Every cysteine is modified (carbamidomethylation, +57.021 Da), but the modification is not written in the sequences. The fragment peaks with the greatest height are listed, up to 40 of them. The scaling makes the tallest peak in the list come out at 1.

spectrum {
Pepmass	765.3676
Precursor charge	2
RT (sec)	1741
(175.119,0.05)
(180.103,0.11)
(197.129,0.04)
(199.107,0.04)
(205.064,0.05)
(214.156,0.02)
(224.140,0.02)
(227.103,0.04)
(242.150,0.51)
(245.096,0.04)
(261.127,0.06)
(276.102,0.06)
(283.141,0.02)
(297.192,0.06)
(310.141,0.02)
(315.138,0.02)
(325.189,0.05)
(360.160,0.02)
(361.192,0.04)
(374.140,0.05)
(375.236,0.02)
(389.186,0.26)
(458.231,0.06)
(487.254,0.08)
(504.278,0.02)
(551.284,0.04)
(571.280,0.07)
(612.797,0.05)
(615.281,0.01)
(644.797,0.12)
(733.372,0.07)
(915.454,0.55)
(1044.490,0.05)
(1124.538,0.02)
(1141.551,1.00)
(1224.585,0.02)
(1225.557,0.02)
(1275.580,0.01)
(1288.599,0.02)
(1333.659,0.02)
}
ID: GAIM[Oxidation]PEPGQEETVR 99%
Modified residues: oxidation on M4
Matched intensity: 88%
From protein: Thyroid receptor-interacting protein 6 (TRIP6, Q15654)
Residues the ladder does not order: G1-I3, P7-E10, T12-V13
Annotation: y(1) +R 175.12, y(3) +TV 375.24, y(4) +E 504.28, y(8) 915.45, y(8)++ 458.23, y(9) +E 1044.49, y(10) +P 1141.55, y(10)++ 571.28, y(11)++ +M[Oxidation] 644.80, b(3) +GAI 242.15, b(4) +M[Oxidation] 389.19, b(6) +PE 615.28, y(4)-NH3 487.25, y(11)-CH4SO 1224.59, y(11)-CH4SO++ 612.80, b(3)-H2O 224.14, b(4)-CH4SO 325.19, b(6)-CH4SO 551.28, a(3) 214.16, a(4) 361.19, precursor-CH4SO++ 733.37, int(PE-CO) 199.11, int(PE) 227.10, int(M[Oxidation]P) 245.10, int(IM[Oxidation]) 261.13, int(PGQ) 283.14, int(M[Oxidation]PE) 374.14

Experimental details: The analysed material came from Homo sapiens. Fragmented by HCD.